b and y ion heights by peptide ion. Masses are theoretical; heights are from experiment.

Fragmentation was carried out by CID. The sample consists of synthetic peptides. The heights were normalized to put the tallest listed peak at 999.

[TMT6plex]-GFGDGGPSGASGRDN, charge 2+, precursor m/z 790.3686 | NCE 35
* m_z: 287.192 | rel: 30 | id: b1
* m_z: 434.260 | rel: 30 | id: b2
* m_z: 461.210 | rel: 10 | id: y4
* m_z: 491.282 | rel: 30 | id: b3
* m_z: 548.242 | rel: 30 | id: y5
* m_z: 606.308 | rel: 999 | id: b4
* m_z: 619.279 | rel: 10 | id: y6
* m_z: 647.276 | rel: 20 | id: y14^2+
* m_z: 663.330 | rel: 40 | id: b5
* m_z: 666.828 | rel: 70 | id: b13^2+
* m_z: 676.301 | rel: 120 | id: y7
* m_z: 720.351 | rel: 80 | id: b6
* m_z: 724.342 | rel: 539 | id: b14^2+
* m_z: 763.333 | rel: 60 | id: y8
* m_z: 817.404 | rel: 10 | id: b7
* m_z: 860.386 | rel: 50 | id: y9
* m_z: 904.436 | rel: 30 | id: b8
* m_z: 917.407 | rel: 30 | id: y10
* m_z: 961.458 | rel: 30 | id: b9
* m_z: 974.429 | rel: 749 | id: y11
* m_z: 1032.495 | rel: 80 | id: b10
* m_z: 1089.456 | rel: 10 | id: y12
* m_z: 1119.527 | rel: 30 | id: b11
* m_z: 1146.477 | rel: 30 | id: y13
* m_z: 1176.548 | rel: 10 | id: b12
* m_z: 1293.545 | rel: 10 | id: y14

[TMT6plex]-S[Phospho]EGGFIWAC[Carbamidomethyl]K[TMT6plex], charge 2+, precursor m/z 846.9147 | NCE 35
* m_z: 376.276 | rel: 280 | id: y1
* m_z: 397.169 | rel: 110 | id: b1
* m_z: 526.211 | rel: 60 | id: b2
* m_z: 527.291 | rel: 30 | id: y6^2+
* m_z: 536.306 | rel: 330 | id: y2
* m_z: 583.233 | rel: 130 | id: b3
* m_z: 584.313 | rel: 50 | id: y8^2+
* m_z: 607.344 | rel: 480 | id: y3
* m_z: 640.254 | rel: 110 | id: b4
* m_z: 648.834 | rel: 20 | id: y9^2+
* m_z: 787.323 | rel: 300 | id: b5
* m_z: 793.423 | rel: 999 | id: y4
* m_z: 900.407 | rel: 430 | id: b6
* m_z: 906.507 | rel: 400 | id: y5
* m_z: 1053.575 | rel: 160 | id: y6
* m_z: 1086.486 | rel: 190 | id: b7
* m_z: 1110.597 | rel: 150 | id: y7
* m_z: 1157.523 | rel: 110 | id: b8
* m_z: 1167.618 | rel: 380 | id: y8
* m_z: 1296.661 | rel: 220 | id: y9
* m_z: 1317.554 | rel: 80 | id: b9

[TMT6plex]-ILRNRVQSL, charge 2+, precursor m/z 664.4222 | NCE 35
* m_z: 343.254 | rel: 80 | id: b1
* m_z: 347.193 | rel: 10 | id: y3
* m_z: 363.745 | rel: 10 | id: b4^2+
* m_z: 441.795 | rel: 160 | id: b5^2+
* m_z: 456.338 | rel: 50 | id: b2
* m_z: 491.330 | rel: 70 | id: b6^2+
* m_z: 493.299 | rel: 20 | id: y8^2+
* m_z: 555.359 | rel: 240 | id: b7^2+
* m_z: 598.875 | rel: 999 | id: b8^2+
* m_z: 602.362 | rel: 60 | id: y5
* m_z: 612.439 | rel: 80 | id: b3
* m_z: 716.405 | rel: 110 | id: y6
* m_z: 726.482 | rel: 40 | id: b4
* m_z: 872.506 | rel: 20 | id: y7
* m_z: 882.583 | rel: 10 | id: b5
* m_z: 981.652 | rel: 20 | id: b6
* m_z: 985.590 | rel: 30 | id: y8

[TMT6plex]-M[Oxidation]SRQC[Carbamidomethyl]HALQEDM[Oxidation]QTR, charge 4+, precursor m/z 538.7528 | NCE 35
* m_z: 175.119 | rel: 10 | id: y1
* m_z: 276.167 | rel: 40 | id: y2
* m_z: 333.647 | rel: 20 | id: y5^2+
* m_z: 349.167 | rel: 70 | id: b6^3+
* m_z: 372.846 | rel: 190 | id: b7^3+
* m_z: 404.225 | rel: 50 | id: y3
* m_z: 410.541 | rel: 170 | id: b8^3+
* m_z: 453.227 | rel: 609 | id: b9^3+
* m_z: 454.718 | rel: 20 | id: b5^2+
* m_z: 462.198 | rel: 70 | id: y7^2+
* m_z: 464.238 | rel: 10 | id: b2
* m_z: 496.241 | rel: 390 | id: b10^3+
* m_z: 511.558 | rel: 70 | id: y12^3+
* m_z: 518.740 | rel: 569 | id: y8^2+
* m_z: 523.247 | rel: 999 | id: b6^2+
* m_z: 551.261 | rel: 80 | id: y4
* m_z: 558.766 | rel: 240 | id: b7^2+
* m_z: 583.595 | rel: 80 | id: b12^3+
* m_z: 592.602 | rel: 20 | id: y14^3+
* m_z: 615.308 | rel: 380 | id: b8^2+
* m_z: 620.339 | rel: 10 | id: b3
* m_z: 626.282 | rel: 30 | id: b13^3+
* m_z: 659.964 | rel: 30 | id: b14^3+
* m_z: 666.288 | rel: 110 | id: y5
* m_z: 679.337 | rel: 90 | id: b9^2+
* m_z: 743.858 | rel: 50 | id: b10^2+
* m_z: 795.330 | rel: 150 | id: y6
* m_z: 801.372 | rel: 20 | id: b11^2+
* m_z: 923.389 | rel: 60 | id: y7

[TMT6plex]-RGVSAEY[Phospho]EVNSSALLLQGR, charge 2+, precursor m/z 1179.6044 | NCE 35
* m_z: 360.199 | rel: 130 | id: y3
* m_z: 386.271 | rel: 300 | id: b1
* m_z: 443.293 | rel: 110 | id: b2
* m_z: 472.780 | rel: 50 | id: y9^2+
* m_z: 473.283 | rel: 450 | id: y4
* m_z: 542.361 | rel: 549 | id: b3
* m_z: 579.336 | rel: 20 | id: y11^2+
* m_z: 586.367 | rel: 589 | id: y5
* m_z: 629.393 | rel: 160 | id: b4
* m_z: 643.857 | rel: 30 | id: y12^2+
* m_z: 650.810 | rel: 20 | id: b9^2+
* m_z: 699.451 | rel: 440 | id: y6
* m_z: 700.430 | rel: 400 | id: b5
* m_z: 707.832 | rel: 70 | id: b10^2+
* m_z: 751.348 | rel: 30 | id: b11^2+
* m_z: 765.372 | rel: 60 | id: y13^2+
* m_z: 770.488 | rel: 420 | id: y7
* m_z: 794.864 | rel: 60 | id: b12^2+
* m_z: 829.473 | rel: 979 | id: b6
* m_z: 830.383 | rel: 370 | id: b13^2+
* m_z: 857.520 | rel: 410 | id: y8
* m_z: 865.411 | rel: 90 | id: y15^2+
* m_z: 886.924 | rel: 270 | id: b14^2+
* m_z: 908.927 | rel: 80 | id: y16^2+
* m_z: 943.467 | rel: 300 | id: b15^2+
* m_z: 944.552 | rel: 609 | id: y9
* m_z: 958.462 | rel: 190 | id: y17^2+
* m_z: 1000.009 | rel: 250 | id: b16^2+
* m_z: 1058.595 | rel: 669 | id: y10
* m_z: 1064.038 | rel: 240 | id: b17^2+
* m_z: 1072.503 | rel: 420 | id: b7
* m_z: 1092.549 | rel: 559 | id: b18^2+
* m_z: 1157.664 | rel: 999 | id: y11
* m_z: 1201.545 | rel: 480 | id: b8
* m_z: 1286.706 | rel: 240 | id: y12
* m_z: 1300.614 | rel: 290 | id: b9
* m_z: 1414.656 | rel: 370 | id: b10
* m_z: 1501.689 | rel: 100 | id: b11
* m_z: 1529.736 | rel: 669 | id: y13
* m_z: 1588.721 | rel: 50 | id: b12
* m_z: 1658.779 | rel: 150 | id: y14
* m_z: 1659.758 | rel: 180 | id: b13
* m_z: 1729.816 | rel: 350 | id: y15
* m_z: 1772.842 | rel: 430 | id: b14
* m_z: 1816.848 | rel: 569 | id: y16
* m_z: 1885.926 | rel: 360 | id: b15
* m_z: 1915.916 | rel: 100 | id: y17
* m_z: 1972.938 | rel: 619 | id: y18
* m_z: 1999.010 | rel: 270 | id: b16

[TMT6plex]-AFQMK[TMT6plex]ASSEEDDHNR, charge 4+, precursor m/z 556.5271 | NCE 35
* m_z: 175.119 | rel: 90 | id: y1
* m_z: 213.614 | rel: 190 | id: y3^2+
* m_z: 262.444 | rel: 60 | id: y6^3+
* m_z: 271.128 | rel: 200 | id: y4^2+
* m_z: 289.162 | rel: 210 | id: y2
* m_z: 301.207 | rel: 60 | id: b1
* m_z: 305.458 | rel: 10 | id: y7^3+
* m_z: 328.641 | rel: 110 | id: y5^2+
* m_z: 334.469 | rel: 30 | id: y8^3+
* m_z: 363.479 | rel: 30 | id: y9^3+
* m_z: 387.159 | rel: 30 | id: y10^3+
* m_z: 393.162 | rel: 190 | id: y6^2+
* m_z: 426.221 | rel: 330 | id: y3
* m_z: 448.276 | rel: 340 | id: b2
* m_z: 457.684 | rel: 120 | id: y7^2+
* m_z: 501.200 | rel: 200 | id: y8^2+
* m_z: 506.245 | rel: 90 | id: y11^3+
* m_z: 532.820 | rel: 999 | id: b5^2+
* m_z: 541.248 | rel: 689 | id: y4
* m_z: 544.716 | rel: 400 | id: y9^2+
* m_z: 549.925 | rel: 200 | id: y12^3+
* m_z: 568.339 | rel: 729 | id: b6^2+
* m_z: 576.334 | rel: 440 | id: b3
* m_z: 580.234 | rel: 30 | id: y10^2+
* m_z: 592.611 | rel: 60 | id: y13^3+
* m_z: 611.855 | rel: 789 | id: b7^2+
* m_z: 641.634 | rel: 110 | id: y14^3+
* m_z: 645.649 | rel: 210 | id: b13^3+
* m_z: 655.371 | rel: 539 | id: b8^2+
* m_z: 656.275 | rel: 619 | id: y5
* m_z: 683.663 | rel: 240 | id: b14^3+
* m_z: 707.375 | rel: 60 | id: b4
* m_z: 719.892 | rel: 929 | id: b9^2+
* m_z: 758.863 | rel: 130 | id: y11^2+
* m_z: 784.413 | rel: 170 | id: b10^2+
* m_z: 785.317 | rel: 480 | id: y6
* m_z: 824.383 | rel: 60 | id: y12^2+
* m_z: 841.927 | rel: 470 | id: b11^2+
* m_z: 888.413 | rel: 10 | id: y13^2+
* m_z: 899.440 | rel: 410 | id: b12^2+
* m_z: 914.360 | rel: 100 | id: y7
* m_z: 1001.392 | rel: 120 | id: y8
* m_z: 1088.424 | rel: 50 | id: y9
* m_z: 1159.461 | rel: 50 | id: y10

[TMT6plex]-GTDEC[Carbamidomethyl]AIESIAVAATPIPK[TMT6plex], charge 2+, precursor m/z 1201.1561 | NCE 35
* m_z: 376.276 | rel: 50 | id: y1
* m_z: 473.328 | rel: 999 | id: y2
* m_z: 503.266 | rel: 130 | id: b3
* m_z: 586.413 | rel: 20 | id: y3
* m_z: 632.309 | rel: 50 | id: b4
* m_z: 683.465 | rel: 440 | id: y4
* m_z: 784.513 | rel: 190 | id: y5
* m_z: 792.340 | rel: 60 | id: b5
* m_z: 855.550 | rel: 130 | id: y6
* m_z: 863.377 | rel: 140 | id: b6
* m_z: 885.505 | rel: 10 | id: y15^2+
* m_z: 926.587 | rel: 320 | id: y7
* m_z: 950.027 | rel: 20 | id: y16^2+
* m_z: 976.461 | rel: 180 | id: b7
* m_z: 1007.540 | rel: 20 | id: y17^2+
* m_z: 1025.656 | rel: 120 | id: y8
* m_z: 1096.693 | rel: 210 | id: y9
* m_z: 1105.503 | rel: 260 | id: b8
* m_z: 1209.777 | rel: 20 | id: y10
* m_z: 1296.809 | rel: 80 | id: y11
* m_z: 1305.619 | rel: 170 | id: b10
* m_z: 1376.656 | rel: 320 | id: b11
* m_z: 1425.851 | rel: 70 | id: y12
* m_z: 1475.725 | rel: 400 | id: b12
* m_z: 1538.936 | rel: 30 | id: y13
* m_z: 1546.762 | rel: 250 | id: b13
* m_z: 1609.973 | rel: 20 | id: y14
* m_z: 1617.799 | rel: 190 | id: b14
* m_z: 1718.847 | rel: 220 | id: b15
* m_z: 1770.003 | rel: 10 | id: y15
* m_z: 1899.046 | rel: 40 | id: y16
* m_z: 1928.984 | rel: 120 | id: b17

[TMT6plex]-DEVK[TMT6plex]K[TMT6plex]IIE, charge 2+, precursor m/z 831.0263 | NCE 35
* m_z: 345.197 | rel: 90 | id: b1
* m_z: 465.787 | rel: 10 | id: b4^2+
* m_z: 474.240 | rel: 90 | id: b2
* m_z: 544.876 | rel: 50 | id: y5^2+
* m_z: 573.308 | rel: 50 | id: b3
* m_z: 594.410 | rel: 130 | id: y6^2+
* m_z: 644.416 | rel: 689 | id: b5^2+
* m_z: 658.931 | rel: 959 | id: y7^2+
* m_z: 700.958 | rel: 999 | id: b6^2+
* m_z: 731.486 | rel: 100 | id: y4
* m_z: 757.500 | rel: 909 | id: b7^2+
* m_z: 930.566 | rel: 80 | id: b4
* m_z: 1088.744 | rel: 90 | id: y5
* m_z: 1187.813 | rel: 80 | id: y6
* m_z: 1316.855 | rel: 90 | id: y7

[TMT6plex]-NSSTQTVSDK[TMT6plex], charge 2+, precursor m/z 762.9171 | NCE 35
* m_z: 344.213 | rel: 100 | id: b1
* m_z: 376.276 | rel: 999 | id: y1
* m_z: 431.245 | rel: 120 | id: b2
* m_z: 491.303 | rel: 140 | id: y2
* m_z: 504.282 | rel: 60 | id: y7^2+
* m_z: 518.277 | rel: 200 | id: b3
* m_z: 578.335 | rel: 420 | id: y3
* m_z: 591.314 | rel: 80 | id: y9^2+
* m_z: 619.325 | rel: 180 | id: b4
* m_z: 677.403 | rel: 280 | id: y4
* m_z: 747.383 | rel: 320 | id: b5
* m_z: 778.451 | rel: 240 | id: y5
* m_z: 848.431 | rel: 240 | id: b6
* m_z: 906.509 | rel: 80 | id: y6
* m_z: 947.500 | rel: 260 | id: b7
* m_z: 1007.557 | rel: 140 | id: y7
* m_z: 1034.532 | rel: 80 | id: b8
* m_z: 1094.589 | rel: 120 | id: y8
* m_z: 1149.558 | rel: 899 | id: b9
* m_z: 1181.621 | rel: 140 | id: y9

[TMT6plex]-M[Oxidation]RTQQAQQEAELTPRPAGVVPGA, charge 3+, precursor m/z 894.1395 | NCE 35
* m_z: 343.198 | rel: 10 | id: y4
* m_z: 673.838 | rel: 20 | id: b9^2+
* m_z: 709.356 | rel: 20 | id: b10^2+
* m_z: 773.878 | rel: 70 | id: b11^2+
* m_z: 823.478 | rel: 10 | id: y9
* m_z: 830.420 | rel: 90 | id: b12^2+
* m_z: 880.944 | rel: 30 | id: b13^2+
* m_z: 920.531 | rel: 60 | id: y10
* m_z: 1007.521 | rel: 10 | id: b15^2+
* m_z: 1021.579 | rel: 30 | id: y11
* m_z: 1091.565 | rel: 10 | id: b17^2+
* m_z: 1134.663 | rel: 20 | id: y12
* m_z: 1169.610 | rel: 90 | id: b19^2+
* m_z: 1217.626 | rel: 10 | id: b8
* m_z: 1219.145 | rel: 999 | id: b20^2+
* m_z: 1263.706 | rel: 30 | id: y13
* m_z: 1334.743 | rel: 20 | id: y14